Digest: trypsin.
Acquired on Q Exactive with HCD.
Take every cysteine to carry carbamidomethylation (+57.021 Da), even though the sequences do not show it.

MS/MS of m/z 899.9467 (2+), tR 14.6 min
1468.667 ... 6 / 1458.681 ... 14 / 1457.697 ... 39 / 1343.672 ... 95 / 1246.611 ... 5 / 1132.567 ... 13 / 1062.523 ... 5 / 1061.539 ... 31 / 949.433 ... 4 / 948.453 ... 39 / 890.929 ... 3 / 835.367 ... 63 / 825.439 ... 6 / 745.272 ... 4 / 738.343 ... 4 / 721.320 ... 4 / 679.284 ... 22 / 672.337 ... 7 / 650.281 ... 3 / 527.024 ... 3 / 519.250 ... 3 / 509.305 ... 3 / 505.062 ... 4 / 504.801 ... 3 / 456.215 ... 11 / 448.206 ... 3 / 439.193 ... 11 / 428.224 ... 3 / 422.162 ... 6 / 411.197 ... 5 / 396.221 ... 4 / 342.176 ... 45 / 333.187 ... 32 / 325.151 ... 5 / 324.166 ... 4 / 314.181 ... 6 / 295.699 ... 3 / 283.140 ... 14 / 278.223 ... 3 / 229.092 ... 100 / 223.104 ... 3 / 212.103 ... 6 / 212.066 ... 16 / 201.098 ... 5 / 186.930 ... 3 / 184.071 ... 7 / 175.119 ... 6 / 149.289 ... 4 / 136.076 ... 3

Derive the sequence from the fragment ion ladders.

The uncharged mass of the precursor at m/z 899.9467 (2+) is 1797.879 Da.

y series, read from the C-terminus, beginning at water plus a proton (19.018):
y1 175.119: +156.101 = R
y3 333.187: +158.068 = maybe A + S, or G + T; order not shown
y(n) 519.250: +186.063 = maybe W, or A + D, or E + G; order not shown
y(n) 679.284: +160.034 = C(+57.02)
y(n) 835.367: +156.083 = maybe R, or G + V; order not shown
y(n) 948.453: +113.086 = L/I
y(n) 1061.539: +113.086 = L/I
y(n) 1132.567: +71.028 = A
y(n) 1246.611: +114.044 = N
y(n) 1343.672: +97.061 = P
y(n) 1457.697: +114.025 = N
Interval from the last y ion to the full peptide (MH+): 341.19 = unidentified residues

From a start of one proton (1.007), the b ions read from the N-terminal end:
b2 229.092: +228.085 = maybe M + P, or N + N; order not shown
b3 342.176: +113.084 = L/I
b4 456.215: +114.039 = N
b(n) 738.343: +282.128 = unidentified residues

That gives (228.085 Da)LNPNALL(156.083 Da)C(186.063 Da)(158.068 Da)R; these steps do not settle the rest. Read L as L or I.

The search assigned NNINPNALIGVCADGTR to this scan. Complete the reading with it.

NN weighs 228.086, for the gap of 228.085.
GV weighs 156.090, for the gap of 156.083.
AD weighs 186.064, for the gap of 186.063.
GT weighs 158.069, for the gap of 158.068.
Whole peptide: calculated 1797.879 Da, measured 1797.879.

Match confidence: 99%
Ions assigned: 175.119 is y1; 201.098 is a2; 212.066 is b2-17; 212.103 is internal-NP; 229.092 is b2; 283.140 is internal-PNA; 314.181 is a3; 324.166 is b3-18; 325.151 is b3-17; 333.187 is y3; 342.176 is b3; 396.221 is internal-PNAL; 428.224 is a4; 439.193 is b4-17; 456.215 is b4; 509.305 is internal-PNALI; 519.250 is y5; 650.281 is b6-17; 672.337 is y13^2; 679.284 is y6; 721.320 is b7-17; 738.343 is b7; 835.367 is y8; 890.929 is precursor-18^2; 948.453 is y9; 1061.539 is y10; 1132.567 is y11; 1246.611 is y12; 1343.672 is y13; 1457.697 is y14